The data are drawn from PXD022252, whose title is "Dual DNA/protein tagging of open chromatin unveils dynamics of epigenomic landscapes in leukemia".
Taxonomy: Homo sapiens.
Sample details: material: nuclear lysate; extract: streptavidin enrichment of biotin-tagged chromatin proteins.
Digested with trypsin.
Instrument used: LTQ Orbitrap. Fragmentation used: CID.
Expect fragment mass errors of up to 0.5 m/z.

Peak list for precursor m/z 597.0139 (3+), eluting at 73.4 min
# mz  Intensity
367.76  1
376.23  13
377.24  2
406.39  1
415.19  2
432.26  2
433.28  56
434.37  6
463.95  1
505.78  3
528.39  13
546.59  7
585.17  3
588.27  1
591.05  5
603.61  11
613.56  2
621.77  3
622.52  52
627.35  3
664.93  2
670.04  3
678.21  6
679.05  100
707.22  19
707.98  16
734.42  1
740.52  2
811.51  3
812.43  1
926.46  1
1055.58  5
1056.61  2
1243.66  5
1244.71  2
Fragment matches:
y(1) 376.23
y(1) isotope 377.24
y(2)-H2O 415.19
y(6)++ 432.26
y(2) 433.28
y(2) isotope 434.37
y(3)-H2O or b(8)++ 528.39
p-H2O+++ 591.05
y(4) 603.61
b(10)++ 622.52
b(4) 627.35
b(11)-H2O++ 670.04
b(11)++ 679.05
b(12)++ 707.22
y(5) 734.42
b(5) 740.52
b(6) 811.51
b(6) isotope 812.43
b(7) 926.46
b(8) 1055.58
b(8) isotope 1056.61
b(10) 1243.66
b(10) isotope 1244.71
Peptide: (tmt)-LNGILADEMGLGK(tmt) - tentative, 50%; or (tmt)-INGILADEMGLGK(tmt) - tentative, 50%
Measured neutral mass: 1788.020 Da